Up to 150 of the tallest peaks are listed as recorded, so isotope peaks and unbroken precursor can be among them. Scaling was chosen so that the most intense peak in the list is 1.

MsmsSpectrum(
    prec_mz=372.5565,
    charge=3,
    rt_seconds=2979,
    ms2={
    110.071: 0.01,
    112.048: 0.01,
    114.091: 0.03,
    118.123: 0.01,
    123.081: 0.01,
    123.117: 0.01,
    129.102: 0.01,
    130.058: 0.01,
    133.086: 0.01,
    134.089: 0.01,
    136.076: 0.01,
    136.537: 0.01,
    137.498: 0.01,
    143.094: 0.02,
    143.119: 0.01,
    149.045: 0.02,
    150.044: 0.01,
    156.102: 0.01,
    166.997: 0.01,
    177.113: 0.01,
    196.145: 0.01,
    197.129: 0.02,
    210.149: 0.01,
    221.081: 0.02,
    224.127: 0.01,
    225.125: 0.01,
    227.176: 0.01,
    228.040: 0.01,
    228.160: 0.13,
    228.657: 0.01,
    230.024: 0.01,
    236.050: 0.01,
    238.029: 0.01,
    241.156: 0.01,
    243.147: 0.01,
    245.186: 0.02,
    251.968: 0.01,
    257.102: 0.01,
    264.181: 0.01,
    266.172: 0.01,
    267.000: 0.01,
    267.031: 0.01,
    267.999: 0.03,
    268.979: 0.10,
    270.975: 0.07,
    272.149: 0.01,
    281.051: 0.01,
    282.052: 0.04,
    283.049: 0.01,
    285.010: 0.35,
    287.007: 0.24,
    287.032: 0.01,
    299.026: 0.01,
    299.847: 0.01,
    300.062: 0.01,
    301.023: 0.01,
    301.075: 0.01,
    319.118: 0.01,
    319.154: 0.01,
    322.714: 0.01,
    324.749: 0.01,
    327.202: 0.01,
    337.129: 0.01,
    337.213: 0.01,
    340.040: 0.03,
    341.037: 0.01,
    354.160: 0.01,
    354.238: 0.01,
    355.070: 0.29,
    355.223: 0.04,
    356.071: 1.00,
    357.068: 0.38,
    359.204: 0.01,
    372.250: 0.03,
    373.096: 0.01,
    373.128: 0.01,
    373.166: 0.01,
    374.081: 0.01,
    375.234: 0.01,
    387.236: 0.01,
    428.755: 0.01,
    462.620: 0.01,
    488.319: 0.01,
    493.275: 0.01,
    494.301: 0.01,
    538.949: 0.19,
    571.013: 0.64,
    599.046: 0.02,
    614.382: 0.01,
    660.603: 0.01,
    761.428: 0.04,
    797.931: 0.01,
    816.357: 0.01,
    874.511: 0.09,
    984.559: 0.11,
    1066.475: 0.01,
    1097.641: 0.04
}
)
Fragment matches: y3 (375.234) | y4 (488.319) | y5^2 (322.714) | y6^2 (387.236) | y7 (874.511) | y8^2 (494.301) | b8 (984.559) | y1-H2O (114.091) | y7-H2O^2 (428.755) | b2-NH3 (225.125)
First choice: QLTERIRSI
Certainty: leaning, 65%

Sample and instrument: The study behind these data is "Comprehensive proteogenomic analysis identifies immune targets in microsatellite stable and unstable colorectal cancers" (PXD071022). The origin of the sample is Homo sapiens. Recorded for this sample: material: primary tumor tissue (colon); clinical group: colorectal adenocarcinoma; extract: HLA class I peptides (W6/32 immunoprecipitation). There was no protease digestion in this experiment. Acquired on Orbitrap Ascend.